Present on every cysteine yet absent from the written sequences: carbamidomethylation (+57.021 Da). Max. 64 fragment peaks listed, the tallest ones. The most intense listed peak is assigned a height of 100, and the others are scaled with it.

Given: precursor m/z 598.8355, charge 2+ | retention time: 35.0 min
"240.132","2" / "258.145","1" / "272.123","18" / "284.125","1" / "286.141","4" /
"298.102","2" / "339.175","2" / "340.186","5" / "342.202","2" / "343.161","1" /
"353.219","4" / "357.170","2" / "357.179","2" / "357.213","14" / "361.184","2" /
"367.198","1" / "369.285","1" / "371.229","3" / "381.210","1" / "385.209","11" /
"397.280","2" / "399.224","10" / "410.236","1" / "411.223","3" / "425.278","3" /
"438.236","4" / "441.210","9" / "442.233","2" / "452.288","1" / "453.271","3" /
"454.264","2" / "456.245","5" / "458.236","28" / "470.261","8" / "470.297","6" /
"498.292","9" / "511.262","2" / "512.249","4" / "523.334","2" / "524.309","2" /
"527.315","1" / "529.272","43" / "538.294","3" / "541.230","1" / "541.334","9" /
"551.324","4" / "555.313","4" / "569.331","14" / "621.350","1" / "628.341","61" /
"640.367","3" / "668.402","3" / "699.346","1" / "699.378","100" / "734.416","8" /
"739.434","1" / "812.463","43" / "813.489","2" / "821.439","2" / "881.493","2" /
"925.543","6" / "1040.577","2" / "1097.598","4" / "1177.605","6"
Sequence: VGDLLAVAPGER (confidence 99%)
Formula: C52H89N15O17
Precursor error: +0.3 ppm
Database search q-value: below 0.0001
Source protein: E1-E2 cation pump ATPase fixI (fixI, A0A0H3C6P0)
Neutral mass: 1195.656 Da
Stretches of unproven order: G10-R12
Assigned peaks: y(3) 361.184 | y(4) 458.236 | y(5) 529.272 | y(6) 628.341 | y(7) 699.378 | y(8) 812.463 | y(9) 925.543 | y(10) 1040.577 | y(11) 1097.598 | b(3) 272.123 | b(4) 385.209 | b(5) 498.292 | b(6) 569.331 | b(7) 668.402 | b(8) 739.434 | y(4)-NH3 441.210 | y(5)-H2O 511.262 | y(5)-NH3 512.249 | b(4)-H2O 367.198 | b(6)-H2O 551.324 | a(4) 357.213 | a(5) 470.297 | a(6) 541.334 | int(PGE) 284.125 | int(GDL) 286.141 | int(DLL) 342.202 | int(LLAV) 397.280 | int(GDLL) 399.224

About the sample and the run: The sample was sourced from Caulobacter vibrioides NA1000. Sample conditions: strain: NA1000; material: whole cells. The peptides come from proteins digested with trypsin. Measurements were performed with timsTOF Pro as the instrument.